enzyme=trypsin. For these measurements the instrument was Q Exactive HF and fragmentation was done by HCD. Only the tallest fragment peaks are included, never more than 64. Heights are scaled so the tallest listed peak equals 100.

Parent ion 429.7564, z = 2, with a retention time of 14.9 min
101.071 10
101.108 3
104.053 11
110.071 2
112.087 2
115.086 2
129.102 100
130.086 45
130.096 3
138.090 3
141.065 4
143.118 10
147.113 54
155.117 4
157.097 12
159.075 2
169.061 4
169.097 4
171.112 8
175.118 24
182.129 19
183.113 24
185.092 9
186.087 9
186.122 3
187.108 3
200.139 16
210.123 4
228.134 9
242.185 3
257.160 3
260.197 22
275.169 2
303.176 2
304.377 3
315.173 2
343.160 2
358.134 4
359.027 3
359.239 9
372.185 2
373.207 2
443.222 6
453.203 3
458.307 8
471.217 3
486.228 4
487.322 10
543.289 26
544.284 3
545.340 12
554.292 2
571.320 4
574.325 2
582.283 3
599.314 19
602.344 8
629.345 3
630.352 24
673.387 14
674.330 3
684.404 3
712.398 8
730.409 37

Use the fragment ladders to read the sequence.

Taking the precursor at m/z 429.7564 with its charge of 2+, we get a neutral mass of 857.498 Da.

The y ions, taken from the C-terminus, build up from water plus a proton (19.018):
y1 147.113: +128.095 = K
y2 260.197: +113.084 = L/I
y 487.322: +227.125 = perhaps A + R, or L/I + N, or Q + V (order unknown)
y 602.344: +115.022 = D
y 673.387: +71.043 = A
y 730.409: +57.022 = G
Final y -> MH+: 128.10 = K

b ladder as read from the N-terminus, with a proton (1.007) as the base:
b2 186.122: +185.115 = perhaps G + K (order unknown)
b3 257.160: +71.038 = A
b4 372.185: +115.025 = D
b 486.228: +114.043 = possibly N, or G + G
b 599.314: +113.086 = L/I
b 712.398: +113.084 = L/I
Spacing between the final b ion and MH+ minus water: 128.10 = K

The steps fix KGAD[gap 114.043]LLK, where a mass stands for residues that they leave open. I and L are not distinguished.

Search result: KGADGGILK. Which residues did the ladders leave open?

GG weighs 114.043, for the gap of 114.043.
The whole peptide comes to 857.497 Da, against 857.498 measured.

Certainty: confident
Assigned peaks:
| m/z | ion |
|---|---|
| 147.113 | y1 |
| 260.197 | y2 |
| 487.322 | y5 |
| 602.344 | y6 |
| 673.387 | y7 |
| 730.409 | y8 |
| 186.122 | b2 |
| 257.160 | b3 |
| 372.185 | b4 |
| 486.228 | b6 |
| 599.314 | b7 |
| 712.398 | b8 |
| 129.102 | y1-H2O |
| 130.086 | y1-NH3 |
| 242.185 | y2-H2O |
| 169.097 | b2-NH3 |
| 582.283 | b7-NH3 |
| 101.108 | a1 |
| 571.320 | a7 |
| 684.404 | a8 |
| 228.134 | internal GGI |
| 343.160 | internal DGGI |